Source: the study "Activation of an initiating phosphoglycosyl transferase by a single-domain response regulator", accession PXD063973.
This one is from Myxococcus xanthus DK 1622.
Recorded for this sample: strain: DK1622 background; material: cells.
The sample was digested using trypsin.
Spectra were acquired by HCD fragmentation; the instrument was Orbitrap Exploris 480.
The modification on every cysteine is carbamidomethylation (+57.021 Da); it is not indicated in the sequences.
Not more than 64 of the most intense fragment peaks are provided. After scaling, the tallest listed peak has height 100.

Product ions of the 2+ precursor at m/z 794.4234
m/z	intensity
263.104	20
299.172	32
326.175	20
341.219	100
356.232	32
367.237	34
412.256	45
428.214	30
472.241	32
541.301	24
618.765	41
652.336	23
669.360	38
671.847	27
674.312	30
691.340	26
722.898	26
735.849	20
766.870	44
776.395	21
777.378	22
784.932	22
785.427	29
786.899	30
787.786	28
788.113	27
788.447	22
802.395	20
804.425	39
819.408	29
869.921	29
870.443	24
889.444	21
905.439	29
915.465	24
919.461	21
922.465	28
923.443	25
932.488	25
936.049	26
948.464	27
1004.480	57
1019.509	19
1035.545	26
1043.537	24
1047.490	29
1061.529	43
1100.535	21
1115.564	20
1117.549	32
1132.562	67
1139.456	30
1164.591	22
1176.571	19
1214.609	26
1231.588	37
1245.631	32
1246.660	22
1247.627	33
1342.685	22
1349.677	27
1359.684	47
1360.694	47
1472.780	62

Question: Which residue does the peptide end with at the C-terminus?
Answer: Proline, symbol P.

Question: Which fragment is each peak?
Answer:
- 1176.571: y10
- 1247.627: y11 +A
- 1360.694: y12 +L
- 341.219: b3 +INL
- 412.256: b4 +A
- 541.301: b5 +E
- 669.360: b6 +Q
- 889.444: b8 +GY
- 1004.480: b9 +D
- 1117.549: b10 +L
- 1231.588: b11 +N
- 1359.684: b12 +K
- 1472.780: b13 +I
- 652.336: b6-NH3
- 1100.535: b10-NH3
- 1342.685: b12-NH3
- 671.847: b12-NH3^2
- 785.427: p-H2O^2
- 299.172: int NLA
- 356.232: int LNK
- 428.214: int NLAE

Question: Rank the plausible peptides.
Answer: INLAEQGYDLNKIP
How sure: 99%

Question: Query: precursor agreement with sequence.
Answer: By calculation the m/z is 794.4225, which means an error of +1.1 ppm.

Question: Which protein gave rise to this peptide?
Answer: Mutual gliding-motility protein MglA (mglA, Q1DB04), residues 122 to 135.

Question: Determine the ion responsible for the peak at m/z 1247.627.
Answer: The ion observed at m/z 1247.627 is y11. It represents the last 11 residues (AEQGYDLNKIP), charge 1+.